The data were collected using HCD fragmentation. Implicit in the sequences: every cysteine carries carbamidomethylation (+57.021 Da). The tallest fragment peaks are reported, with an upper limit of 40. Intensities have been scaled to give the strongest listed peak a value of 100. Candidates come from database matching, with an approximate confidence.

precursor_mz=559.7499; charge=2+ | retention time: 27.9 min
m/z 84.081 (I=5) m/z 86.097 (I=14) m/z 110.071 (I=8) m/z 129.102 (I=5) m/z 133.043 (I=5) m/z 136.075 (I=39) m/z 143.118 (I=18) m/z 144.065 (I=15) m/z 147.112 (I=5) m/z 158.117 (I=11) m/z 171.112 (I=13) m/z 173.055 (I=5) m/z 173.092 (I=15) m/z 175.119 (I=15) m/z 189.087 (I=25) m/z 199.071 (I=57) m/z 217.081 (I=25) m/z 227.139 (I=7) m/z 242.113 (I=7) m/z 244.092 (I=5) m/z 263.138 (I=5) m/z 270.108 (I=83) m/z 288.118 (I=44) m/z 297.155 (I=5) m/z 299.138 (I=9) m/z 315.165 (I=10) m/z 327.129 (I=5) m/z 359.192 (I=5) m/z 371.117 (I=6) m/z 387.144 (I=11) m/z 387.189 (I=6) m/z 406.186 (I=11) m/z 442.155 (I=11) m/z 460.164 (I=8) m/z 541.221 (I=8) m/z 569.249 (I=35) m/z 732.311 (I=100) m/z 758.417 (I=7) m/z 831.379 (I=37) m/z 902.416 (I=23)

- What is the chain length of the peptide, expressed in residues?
  Residue count: 9.

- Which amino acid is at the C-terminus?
  R = arginine.

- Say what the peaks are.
  175.119 is y1, 406.186 is y3, 569.249 is y4, 732.311 is y5, 831.379 is y6, 902.416 is y7, 217.081 is b2, 288.118 is b3, 387.189 is b4, 199.071 is b2-H2O, 270.108 is b3-H2O, 189.087 is a2, 359.192 is a4, 143.118 is internal AV-CO, 171.112 is internal AV, 173.092 is internal TA, 263.138 is internal VY, 133.043 is immonium C(cam), 136.075 is immonium Y

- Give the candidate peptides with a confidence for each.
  {"DTAVYYCAR": "99%"}